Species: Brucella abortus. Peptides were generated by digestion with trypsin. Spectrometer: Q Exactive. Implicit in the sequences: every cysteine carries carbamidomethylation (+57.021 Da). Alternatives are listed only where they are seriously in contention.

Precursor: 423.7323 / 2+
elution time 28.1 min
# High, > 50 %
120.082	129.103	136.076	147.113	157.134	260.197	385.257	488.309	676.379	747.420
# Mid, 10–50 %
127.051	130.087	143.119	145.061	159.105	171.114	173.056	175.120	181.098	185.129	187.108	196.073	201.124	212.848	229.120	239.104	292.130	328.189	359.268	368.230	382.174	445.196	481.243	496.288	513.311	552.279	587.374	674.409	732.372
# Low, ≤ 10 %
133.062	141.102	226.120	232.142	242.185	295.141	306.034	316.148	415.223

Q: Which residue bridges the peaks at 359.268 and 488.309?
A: Taking the difference yields 129.041, in agreement with glutamate (E), residue mass 129.043.

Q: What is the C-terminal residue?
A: Residue: lysine (K).

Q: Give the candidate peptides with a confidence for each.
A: DGSVEVLK
Match confidence: near certain, 99%
Not ruled out: none

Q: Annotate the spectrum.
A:
129.103  y1-18
130.087  y1-17
145.061  a2
147.113  y1
173.056  b2
242.185  y2-18
260.197  y2
316.148  SVE internal
328.189  VEV internal
359.268  y3
415.223  prec-17^2+
488.309  y4
587.374  y5
674.409  y6